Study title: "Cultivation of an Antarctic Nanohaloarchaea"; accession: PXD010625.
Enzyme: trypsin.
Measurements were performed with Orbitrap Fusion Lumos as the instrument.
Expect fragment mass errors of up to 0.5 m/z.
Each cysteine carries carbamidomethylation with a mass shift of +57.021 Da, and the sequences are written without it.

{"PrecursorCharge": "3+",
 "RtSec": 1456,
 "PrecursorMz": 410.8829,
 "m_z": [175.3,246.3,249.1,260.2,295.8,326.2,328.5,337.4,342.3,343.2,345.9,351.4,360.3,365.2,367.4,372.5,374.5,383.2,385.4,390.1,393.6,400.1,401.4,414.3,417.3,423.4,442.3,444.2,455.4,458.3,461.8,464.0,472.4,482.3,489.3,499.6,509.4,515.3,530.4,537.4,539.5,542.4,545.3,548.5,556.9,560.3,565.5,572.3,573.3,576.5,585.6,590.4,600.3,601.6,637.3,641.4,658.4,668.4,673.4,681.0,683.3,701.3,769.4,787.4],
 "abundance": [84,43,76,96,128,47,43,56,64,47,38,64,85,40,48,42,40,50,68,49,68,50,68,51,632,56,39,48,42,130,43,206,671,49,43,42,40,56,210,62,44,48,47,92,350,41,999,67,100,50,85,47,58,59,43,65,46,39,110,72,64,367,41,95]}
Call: TWREQIGNAR
Confidence: confident
Monoisotopic mass: 1229.6265 Da | Mass error: +0.3 ppm | Intensity explained: 52% | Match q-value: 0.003 | Precursor neutral mass: 1229.627 Da | Order not shown by the fragments: none
Peaks accounted for:
* 565.5 = y9^2
* 472.4 = y8^2
* 417.3 = y4
* 701.3 = b5
* 530.4 = y5
* 673.4 = a5
* 573.3 = b4
* 260.2 = a2
* 787.4 = y7
* 360.3 = y3
* 175.3 = y1
* 444.2 = b3
* 658.4 = y6
* 246.3 = y2